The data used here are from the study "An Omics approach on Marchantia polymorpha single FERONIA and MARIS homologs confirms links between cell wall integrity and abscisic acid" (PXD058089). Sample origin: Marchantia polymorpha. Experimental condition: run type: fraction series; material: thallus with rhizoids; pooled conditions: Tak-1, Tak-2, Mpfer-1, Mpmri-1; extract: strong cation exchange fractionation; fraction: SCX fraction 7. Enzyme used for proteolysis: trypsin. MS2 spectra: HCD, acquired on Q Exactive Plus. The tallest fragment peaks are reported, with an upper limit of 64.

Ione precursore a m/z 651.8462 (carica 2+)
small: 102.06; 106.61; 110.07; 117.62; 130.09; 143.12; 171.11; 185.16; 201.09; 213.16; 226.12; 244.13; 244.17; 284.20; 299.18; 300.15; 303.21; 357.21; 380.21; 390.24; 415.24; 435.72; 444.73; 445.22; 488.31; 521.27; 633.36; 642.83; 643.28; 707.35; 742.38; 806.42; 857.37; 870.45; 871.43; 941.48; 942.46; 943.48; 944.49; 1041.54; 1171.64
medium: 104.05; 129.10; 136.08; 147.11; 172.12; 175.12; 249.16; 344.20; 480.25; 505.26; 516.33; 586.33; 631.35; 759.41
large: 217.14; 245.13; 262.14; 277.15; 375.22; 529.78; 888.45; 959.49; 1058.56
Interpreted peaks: y1 (175.12); y2 (303.21); y4 (516.33); y5 (631.35); y6 (759.41); y6^2 (380.21); y7 (888.45); y7^2 (444.73); y8 (959.49); y8^2 (480.25); y9 (1058.56); y9^2 (529.78); y10 (1171.64); y10^2 (586.33); b2 (245.13); b3 (344.20); b4 (415.24); y6-NH3 (742.38); y7-H2O (870.45); y7-H2O^2 (435.72); y8-H2O (941.48); y8-NH3 (942.46); y9-NH3 (1041.54); y9-NH3^2 (521.27); a2 (217.14); internal VA-CO (143.12); internal VA (171.11); internal LV-CO (185.16); internal AE (201.09); internal LV (213.16); internal LVA (284.20); internal VAE (300.15); imm E (102.06); imm M (104.05)
Peptide call: MLVAEQDNVKR
Certainty: 0.99
Modifications: none | Theoretical neutral mass: 1301.6762 Da | Bonds covered: 9 of 10 | Precursor neutral mass: 1301.678 Da | Order not fixed by the main ion series: N8-V9